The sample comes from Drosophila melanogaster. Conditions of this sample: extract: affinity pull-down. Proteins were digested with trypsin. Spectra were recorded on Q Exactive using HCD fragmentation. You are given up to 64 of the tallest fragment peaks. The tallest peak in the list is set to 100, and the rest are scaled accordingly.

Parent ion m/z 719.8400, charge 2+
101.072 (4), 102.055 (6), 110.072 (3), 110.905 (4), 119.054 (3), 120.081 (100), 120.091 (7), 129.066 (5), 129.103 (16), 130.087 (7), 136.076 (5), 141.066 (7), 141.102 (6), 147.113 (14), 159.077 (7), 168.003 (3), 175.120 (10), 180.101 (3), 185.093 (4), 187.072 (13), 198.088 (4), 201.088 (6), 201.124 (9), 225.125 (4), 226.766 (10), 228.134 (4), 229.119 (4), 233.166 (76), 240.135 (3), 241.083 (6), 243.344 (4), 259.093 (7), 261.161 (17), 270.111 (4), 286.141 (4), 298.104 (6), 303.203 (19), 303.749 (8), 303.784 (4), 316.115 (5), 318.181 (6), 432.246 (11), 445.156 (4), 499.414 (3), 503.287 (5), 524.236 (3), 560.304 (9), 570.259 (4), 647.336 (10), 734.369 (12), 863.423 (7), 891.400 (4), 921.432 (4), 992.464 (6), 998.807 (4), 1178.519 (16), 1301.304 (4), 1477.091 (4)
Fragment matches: int(GA-CO) (101.072) | immonium E (102.055) | immonium F (120.081) | int(GA) (129.066) | y_1-H2O+ (129.103) | y_1-NH3+ (130.087) | y_1+ (147.113) | int(GE-CO) (159.077) | int(GE) (187.072) | int(AE) (201.088) | a_2+ (233.166) | int(EE-H2O) (241.083) | int(EE) (259.093) | b_2+ (261.161) | int(EGV) (286.141) | int(GEE-H2O) (298.104) | y_3+ (303.203) | int(GEE) (316.115) | b_3+ (318.181) | y_4+ (432.246) | int(GEEE) (445.156) | y_5+ (503.287) | y_6+ (560.304) | y_7+ (647.336) | y_8+ (734.369) | y_10+ (992.464) | y_12+ (1178.519)
Best match: FIGEEESSGAEGVK
Estimated confidence: 99%
PTMs: none; Elemental formula: C61H95N15O25; Calculated mass: 1437.6624 Da; Backbone bonds with an ion: 10 of 13; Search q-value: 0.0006; Protein match: Inositol-1-monophosphatase (Dmel\CG9391, Q7KTW5); Location: 69-82; Residues the ladder does not order: F1-I2, G12-V13